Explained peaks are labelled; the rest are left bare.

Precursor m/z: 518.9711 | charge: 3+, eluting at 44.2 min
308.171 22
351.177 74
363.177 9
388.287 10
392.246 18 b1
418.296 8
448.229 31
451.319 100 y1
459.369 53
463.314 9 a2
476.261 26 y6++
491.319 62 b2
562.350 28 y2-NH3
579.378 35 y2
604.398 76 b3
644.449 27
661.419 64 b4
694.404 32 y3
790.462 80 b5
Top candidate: [TMTpro]-SVLGEADQK[TMTpro]
Confidence: 0.99
PTMs: a TMTpro tag on the N-terminus and a TMTpro tag on K9
Calculated monoisotopic mass: 1553.8910 Da
Matched intensity: 69%
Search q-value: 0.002
Organism: Homo sapiens
Order not fixed by the main ion series: none

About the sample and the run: Sample origin: Homo sapiens. Recorded for this sample: run type: fraction series; extract: whole proteome (no phospho-enrichment); tmt channels: vehicle (DMSO) or ALK inhibitor (AL1), monoculture or coculture with fibroblasts, 4 replicates each; fraction: 13. Digest: trypsin. The mass spectrometer was Q Exactive.